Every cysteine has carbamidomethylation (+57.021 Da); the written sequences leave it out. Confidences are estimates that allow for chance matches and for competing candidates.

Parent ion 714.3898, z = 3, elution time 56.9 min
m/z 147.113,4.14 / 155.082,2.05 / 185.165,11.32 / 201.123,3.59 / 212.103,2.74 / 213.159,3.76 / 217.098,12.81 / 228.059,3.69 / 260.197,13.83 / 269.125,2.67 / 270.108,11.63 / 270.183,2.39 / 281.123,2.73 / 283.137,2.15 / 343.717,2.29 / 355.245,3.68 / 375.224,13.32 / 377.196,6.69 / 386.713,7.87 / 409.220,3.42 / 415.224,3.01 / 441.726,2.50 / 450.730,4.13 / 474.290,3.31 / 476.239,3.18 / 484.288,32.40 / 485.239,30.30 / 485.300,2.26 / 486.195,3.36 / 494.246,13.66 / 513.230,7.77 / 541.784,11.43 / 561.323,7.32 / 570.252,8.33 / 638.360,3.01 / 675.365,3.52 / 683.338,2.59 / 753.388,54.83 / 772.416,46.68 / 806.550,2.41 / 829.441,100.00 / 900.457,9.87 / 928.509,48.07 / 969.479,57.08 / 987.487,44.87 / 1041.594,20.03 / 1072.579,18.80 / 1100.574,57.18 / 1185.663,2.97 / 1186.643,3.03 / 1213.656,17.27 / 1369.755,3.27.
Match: RVVEPGDFSILVGPNSVDLK
Est. probability: 99%
Other contenders: none
Error: -2.4 ppm; Matched intensity: 93%; Protein match: beta-glucosidase (CCNA_03149, A0A0H3CBJ4); Position in protein: 780-799; Organism: Caulobacter vibrioides; Neutral mass: 2140.148 Da; Residues the ladder does not order: R1-V3, P5-G6
Assigned peaks: {"y1": 147.113, "internal PG": 155.082, "internal LV-CO": 185.165, "internal SI": 201.123, "internal PN": 212.103, "internal LV": 213.159, "y2": 260.197, "internal GPN": 269.125, "internal PGD": 270.108, "internal LVG": 270.183, "b3": 355.245, "y3": 375.224, "b7²⁺": 377.196, "y7²⁺": 386.713, "y8²⁺": 415.224, "b8-H2O²⁺": 441.726, "b8²⁺": 450.730, "y4": 474.290, "b4": 484.288, "b9-H2O²⁺": 485.239, "b9²⁺": 494.246, "internal PNSVD": 513.230, "b10-H2O²⁺": 541.784, "y5": 561.323, "b6": 638.360, "y6": 675.365, "b7": 753.388, "y7": 772.416, "y8": 829.441, "b8": 900.457, "y9": 928.509, "b9-H2O": 969.479, "b9": 987.487, "y10": 1041.594, "a10": 1072.579, "b10": 1100.574, "a11": 1185.663, "b11": 1213.656, "b13": 1369.755}

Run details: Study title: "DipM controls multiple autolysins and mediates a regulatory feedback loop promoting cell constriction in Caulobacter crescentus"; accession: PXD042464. Organism: Caulobacter vibrioides. Experimental condition: strain: NA1000 derivative; material: cells; extract: anti-FLAG co-immunoprecipitation after formaldehyde crosslinking. Digestion of the proteins employed trypsin. MS instrument: Q Exactive Plus | fragmentation: HCD.